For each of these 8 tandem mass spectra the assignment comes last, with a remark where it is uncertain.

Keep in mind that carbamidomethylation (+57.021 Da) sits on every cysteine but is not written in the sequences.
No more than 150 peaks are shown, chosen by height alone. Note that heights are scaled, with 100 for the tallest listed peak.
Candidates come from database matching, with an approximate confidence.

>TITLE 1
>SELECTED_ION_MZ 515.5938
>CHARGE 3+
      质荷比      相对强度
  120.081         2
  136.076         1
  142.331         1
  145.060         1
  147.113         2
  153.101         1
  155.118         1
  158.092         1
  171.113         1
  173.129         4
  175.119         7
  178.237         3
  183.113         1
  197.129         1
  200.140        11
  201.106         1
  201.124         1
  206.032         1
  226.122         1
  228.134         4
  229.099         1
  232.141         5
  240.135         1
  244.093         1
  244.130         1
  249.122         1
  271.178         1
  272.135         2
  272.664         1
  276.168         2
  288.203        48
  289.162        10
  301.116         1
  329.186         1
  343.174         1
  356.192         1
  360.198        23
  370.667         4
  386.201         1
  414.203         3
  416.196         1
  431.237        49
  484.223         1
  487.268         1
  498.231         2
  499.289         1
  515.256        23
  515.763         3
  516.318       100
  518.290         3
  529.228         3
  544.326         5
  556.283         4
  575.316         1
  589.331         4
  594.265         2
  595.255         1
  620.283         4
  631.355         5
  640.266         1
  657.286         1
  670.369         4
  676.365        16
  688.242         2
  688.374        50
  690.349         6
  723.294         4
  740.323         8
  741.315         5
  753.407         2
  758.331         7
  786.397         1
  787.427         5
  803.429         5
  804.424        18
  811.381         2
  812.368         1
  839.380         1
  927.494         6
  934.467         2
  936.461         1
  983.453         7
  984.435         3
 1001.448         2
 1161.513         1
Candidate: IGNEDQTVGSIAAGGR
Confidence: 0.99
Next best: n/a
Elemental formula: C62H105N21O25 | Calculated mass: 1543.7590 Da | Mass error: +0.3 ppm | Intensity explained: 41% | Backbone bonds with an ion: 13 of 15
Labelled peaks: 175.12 y1, 232.14 y2, 289.16 y3, 360.20 y4, 431.24 y5, 544.33 y6, 272.66 y6²⁺, 631.36 y7, 688.37 y8, 171.11 b2, 414.20 b4, 529.23 b5, 657.29 b6, 758.33 b7, 1001.45 b10, 158.09 y1-NH3, 272.14 y3-NH3, 343.17 y4-NH3, 670.37 y8-H2O, 153.10 b2-H2O, 640.27 b6-NH3, 740.32 b7-H2O, 741.32 b7-NH3, 839.38 b8-H2O, 983.45 b10-H2O, 984.44 b10-NH3, 386.20 a4, 145.06 internal GS, 173.13 internal TV-CO, 183.11 internal TV-H2O, 201.12 internal TV, 244.09 internal NE, 244.13 internal VGS, 301.12 internal GNE

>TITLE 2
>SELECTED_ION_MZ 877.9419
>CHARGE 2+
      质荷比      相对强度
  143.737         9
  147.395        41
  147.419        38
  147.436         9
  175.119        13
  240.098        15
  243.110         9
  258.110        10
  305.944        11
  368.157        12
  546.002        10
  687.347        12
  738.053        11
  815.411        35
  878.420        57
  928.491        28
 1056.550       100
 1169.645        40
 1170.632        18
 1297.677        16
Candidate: AEEQQIQLQQQQQR
Confidence: 0.99
Next best: n/a
Elemental formula: C71H119N25O27 | Calculated mass: 1753.8707 Da | Mass error: -0.8 ppm | Intensity explained: 49% | Backbone bonds with an ion: 7 of 13
Labelled peaks: 175.12 y1, 687.35 y5, 815.41 y6, 928.49 y7, 1056.55 y8, 1169.65 y9, 1297.68 y10

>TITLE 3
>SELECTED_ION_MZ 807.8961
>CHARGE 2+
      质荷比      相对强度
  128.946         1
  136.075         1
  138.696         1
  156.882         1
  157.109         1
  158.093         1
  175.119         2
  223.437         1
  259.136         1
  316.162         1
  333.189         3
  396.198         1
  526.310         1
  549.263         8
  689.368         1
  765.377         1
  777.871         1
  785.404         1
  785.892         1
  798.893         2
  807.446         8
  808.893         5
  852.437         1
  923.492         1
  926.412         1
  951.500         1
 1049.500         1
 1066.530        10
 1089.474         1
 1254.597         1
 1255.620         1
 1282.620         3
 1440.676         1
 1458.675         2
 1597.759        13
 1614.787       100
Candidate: RGAQLYYVDSEGTR
Confidence: 0.90
Next best: n/a
Elemental formula: C69H107N21O24 | Calculated mass: 1613.7798 Da | Mass error: -1.3 ppm | Intensity explained: 82% | Backbone bonds with an ion: 8 of 13
Labelled peaks: 175.12 y1, 333.19 y3, 549.26 y5, 926.41 y8, 1089.47 y9, 1458.68 y13, 526.31 b5, 689.37 b6, 852.44 b7, 951.50 b8, 1066.53 b9, 1282.62 b11, 1440.68 b13, 157.11 y1-H2O, 158.09 y1-NH3, 259.14 y2-NH3, 316.16 y3-NH3, 396.20 b4-NH3, 1049.50 b9-NH3, 798.89 precursor-H2O²⁺, 1614.79 precursor, 136.08 Y immonium

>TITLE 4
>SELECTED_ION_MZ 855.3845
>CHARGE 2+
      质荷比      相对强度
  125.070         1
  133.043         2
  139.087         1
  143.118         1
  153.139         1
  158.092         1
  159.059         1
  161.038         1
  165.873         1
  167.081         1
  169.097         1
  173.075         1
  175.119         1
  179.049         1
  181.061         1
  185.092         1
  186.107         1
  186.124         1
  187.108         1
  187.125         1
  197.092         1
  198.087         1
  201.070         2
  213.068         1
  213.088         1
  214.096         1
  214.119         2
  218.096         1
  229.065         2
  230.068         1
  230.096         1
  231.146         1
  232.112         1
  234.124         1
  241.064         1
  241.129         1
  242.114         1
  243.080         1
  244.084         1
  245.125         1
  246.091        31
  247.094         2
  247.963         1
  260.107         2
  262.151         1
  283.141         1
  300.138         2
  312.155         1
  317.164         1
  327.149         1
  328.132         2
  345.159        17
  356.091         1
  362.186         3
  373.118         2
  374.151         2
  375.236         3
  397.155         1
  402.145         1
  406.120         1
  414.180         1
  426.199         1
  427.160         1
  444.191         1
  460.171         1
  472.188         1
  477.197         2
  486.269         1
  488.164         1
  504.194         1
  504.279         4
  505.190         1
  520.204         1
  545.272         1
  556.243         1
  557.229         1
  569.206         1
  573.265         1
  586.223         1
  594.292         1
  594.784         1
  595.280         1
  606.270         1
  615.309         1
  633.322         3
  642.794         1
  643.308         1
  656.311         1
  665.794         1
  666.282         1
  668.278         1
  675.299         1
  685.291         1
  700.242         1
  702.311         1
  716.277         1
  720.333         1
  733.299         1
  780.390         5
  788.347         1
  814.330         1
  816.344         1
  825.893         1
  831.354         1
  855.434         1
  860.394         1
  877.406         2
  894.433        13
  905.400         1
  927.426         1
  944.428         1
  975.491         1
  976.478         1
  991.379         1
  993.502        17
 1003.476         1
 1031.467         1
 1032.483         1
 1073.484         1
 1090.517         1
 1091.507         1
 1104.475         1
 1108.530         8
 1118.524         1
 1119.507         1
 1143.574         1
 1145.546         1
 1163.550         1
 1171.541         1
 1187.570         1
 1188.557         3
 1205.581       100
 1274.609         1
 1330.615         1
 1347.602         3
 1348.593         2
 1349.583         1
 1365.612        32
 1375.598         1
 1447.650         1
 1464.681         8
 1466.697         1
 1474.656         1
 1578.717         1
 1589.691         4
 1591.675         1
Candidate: MNVCPDVNFEELSR
Confidence: 0.99
Next best: n/a
Elemental formula: C71H112N20O25S2 | Calculated mass: 1708.7549 Da | Mass error: -0.3 ppm | Intensity explained: 89% | Backbone bonds with an ion: 13 of 13
Labelled peaks: 175.12 y1, 262.15 y2, 375.24 y3, 504.28 y4, 633.32 y5, 780.39 y6, 894.43 y7, 993.50 y8, 1108.53 y9, 1205.58 y10, 1365.61 y11, 1464.68 y12, 1578.72 y13, 246.09 b2, 345.16 b3, 505.19 b4, 816.34 b7, 158.09 y1-NH3, 245.13 y2-NH3, 486.27 y4-H2O, 615.31 y5-H2O, 877.41 y7-NH3, 975.49 y8-H2O, 976.48 y8-NH3, 1090.52 y9-H2O, 1091.51 y9-NH3, 1187.57 y10-H2O, 1188.56 y10-NH3, 594.29 y10-H2O²⁺, 594.78 y10-NH3²⁺, 1347.60 y11-H2O, 1447.65 y12-NH3, 229.07 b2-NH3, 327.15 b3-H2O, 328.13 b3-NH3, 488.16 b4-NH3, 700.24 b6-NH3, 218.10 a2, 317.16 a3, 477.20 a4, 788.35 a7, 185.09 internal PD-CO, 186.12 internal NV-CO, 213.09 internal PD, 214.12 internal NV, 232.11 internal VC-CO, 260.11 internal VC, 312.16 internal PDV, 373.12 internal CPD, 374.15 internal NVC, 426.20 internal PDVN, 472.19 internal VCPD, 520.20 internal NFEE, 573.27 internal PDVNF, 702.31 internal PDVNFE, 133.04 C(cam) immonium, 187.13 internal NV-CO+i, 230.07 b2-NH3+i, 247.09 b2+i, 595.28 y10-NH3²⁺+i

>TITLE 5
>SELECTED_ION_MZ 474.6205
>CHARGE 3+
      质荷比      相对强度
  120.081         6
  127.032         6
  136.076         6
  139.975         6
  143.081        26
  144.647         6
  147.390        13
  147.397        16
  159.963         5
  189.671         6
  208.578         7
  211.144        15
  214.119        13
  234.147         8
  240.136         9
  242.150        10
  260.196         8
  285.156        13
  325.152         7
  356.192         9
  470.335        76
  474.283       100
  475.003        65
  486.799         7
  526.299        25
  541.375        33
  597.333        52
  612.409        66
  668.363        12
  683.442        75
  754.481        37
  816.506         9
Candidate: LQAAAAAAAAAAPLLK
Confidence: 0.99
Next best: n/a
Elemental formula: C64H112N18O18 | Calculated mass: 1420.8402 Da | Mass error: -0.4 ppm | Intensity explained: 62% | Backbone bonds with an ion: 9 of 15
Labelled peaks: 260.20 y2, 470.34 y4, 541.38 y5, 612.41 y6, 683.44 y7, 754.48 y8, 242.15 b2, 526.30 b6, 597.33 b7, 668.36 b8, 143.08 internal AA, 211.14 internal PL, 214.12 internal AAA, 240.14 internal AAP, 285.16 internal AAAA

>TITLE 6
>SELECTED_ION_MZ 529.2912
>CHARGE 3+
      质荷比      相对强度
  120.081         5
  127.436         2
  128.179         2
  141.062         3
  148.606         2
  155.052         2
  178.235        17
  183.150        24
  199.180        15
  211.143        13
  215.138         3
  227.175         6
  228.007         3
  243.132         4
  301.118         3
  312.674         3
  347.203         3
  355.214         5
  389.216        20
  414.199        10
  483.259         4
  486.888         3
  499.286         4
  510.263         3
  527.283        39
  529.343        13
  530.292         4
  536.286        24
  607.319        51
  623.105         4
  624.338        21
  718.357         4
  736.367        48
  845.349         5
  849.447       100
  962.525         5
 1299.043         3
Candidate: ILDANPILEAFGNAK
Confidence: 0.99
Next best: n/a
Elemental formula: C72H116N18O22 | Calculated mass: 1584.8512 Da | Mass error: +0.4 ppm | Intensity explained: 83% | Backbone bonds with an ion: 8 of 14
Labelled peaks: 389.22 y4, 536.29 y5, 607.32 y6, 736.37 y7, 849.45 y8, 962.53 y9, 227.18 b2, 527.28 b5, 624.34 b6, 718.36 y7-H2O, 510.26 b5-NH3, 199.18 a2, 499.29 a5, 183.15 internal PI-CO, 211.14 internal PI, 215.14 internal LE-CO, 243.13 internal LE, 414.20 internal LDAN, 120.08 F immonium

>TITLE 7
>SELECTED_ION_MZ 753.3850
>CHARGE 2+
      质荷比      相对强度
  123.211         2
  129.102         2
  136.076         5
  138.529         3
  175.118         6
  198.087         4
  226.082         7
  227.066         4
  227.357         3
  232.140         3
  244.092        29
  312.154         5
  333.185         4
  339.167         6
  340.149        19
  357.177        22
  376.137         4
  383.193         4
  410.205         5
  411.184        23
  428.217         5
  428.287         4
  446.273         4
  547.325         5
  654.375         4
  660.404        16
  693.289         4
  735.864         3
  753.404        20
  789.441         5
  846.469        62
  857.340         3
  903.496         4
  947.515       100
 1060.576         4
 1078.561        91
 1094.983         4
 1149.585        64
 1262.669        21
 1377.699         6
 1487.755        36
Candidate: QDLAMTGELTLTGR
Confidence: 0.99
Next best: n/a
Elemental formula: C62H108N18O23S | Calculated mass: 1504.7555 Da | Mass error: -0.1 ppm | Intensity explained: 81% | Backbone bonds with an ion: 13 of 13
Labelled peaks: 175.12 y1, 232.14 y2, 333.19 y3, 446.27 y4, 547.33 y5, 660.40 y6, 789.44 y7, 846.47 y8, 947.52 y9, 1078.56 y10, 1149.59 y11, 1262.67 y12, 1377.70 y13, 244.09 b2, 357.18 b3, 428.22 b4, 226.08 b2-H2O, 227.07 b2-NH3, 339.17 b3-H2O, 340.15 b3-NH3, 410.21 b4-H2O, 411.18 b4-NH3

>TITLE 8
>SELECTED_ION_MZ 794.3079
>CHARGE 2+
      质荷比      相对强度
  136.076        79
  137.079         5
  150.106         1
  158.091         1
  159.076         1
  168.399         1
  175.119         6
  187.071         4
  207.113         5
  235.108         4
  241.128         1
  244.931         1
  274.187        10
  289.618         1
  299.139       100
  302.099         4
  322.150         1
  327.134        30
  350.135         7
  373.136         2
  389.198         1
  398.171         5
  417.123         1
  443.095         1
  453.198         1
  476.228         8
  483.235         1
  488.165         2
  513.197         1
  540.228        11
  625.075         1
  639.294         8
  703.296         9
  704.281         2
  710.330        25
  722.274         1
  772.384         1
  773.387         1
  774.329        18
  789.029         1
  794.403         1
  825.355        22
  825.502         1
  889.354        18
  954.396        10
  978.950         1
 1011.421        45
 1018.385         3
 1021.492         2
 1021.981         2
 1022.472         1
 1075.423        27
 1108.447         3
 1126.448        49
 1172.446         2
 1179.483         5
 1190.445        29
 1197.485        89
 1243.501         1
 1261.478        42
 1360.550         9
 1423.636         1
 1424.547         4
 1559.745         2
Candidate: YYADGEDAYSMM[Oxidation]R
Confidence: 0.80
Next best: YYADGEDAYSM[Oxidation]MR [0.20]
Labelled peaks (top candidate): 175.12 y1, 453.20 y3, 540.23 y4, 703.30 y5, 774.33 y6, 889.35 y7, 1075.42 y9, 1190.45 y10, 1261.48 y11, 1424.55 y12, 327.13 b2, 398.17 b3, 513.20 b4, 158.09 y1-NH3, 389.20 y3-CH4SO, 476.23 y4-CH4SO, 639.29 y5-CH4SO, 710.33 y6-CH4SO, 825.36 y7-CH4SO, 954.40 y8-CH4SO, 1011.42 y9-CH4SO, 1126.45 y10-CH4SO, 1172.45 y10-H2O, 1197.49 y11-CH4SO, 1360.55 y12-CH4SO, 299.14 a2, 159.08 internal AD-CO, 187.07 internal AD, 207.11 internal YA-CO, 235.11 internal YA, 302.10 internal DGE, 350.14 internal YAD, 373.14 internal ADGE, 417.12 internal DGED, 136.08 Y immonium, 137.08 Y immonium+i

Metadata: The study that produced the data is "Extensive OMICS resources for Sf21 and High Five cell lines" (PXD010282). Species in the dataset: Spodoptera frugiperda and Trichoplusia ni. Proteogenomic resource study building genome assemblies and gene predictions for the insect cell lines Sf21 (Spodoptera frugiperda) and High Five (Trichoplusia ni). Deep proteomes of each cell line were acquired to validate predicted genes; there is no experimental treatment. Cleaved with trypsin. The peak lists were processed by MaxQuant, which moves fragments of known charge to their 1+ m/z.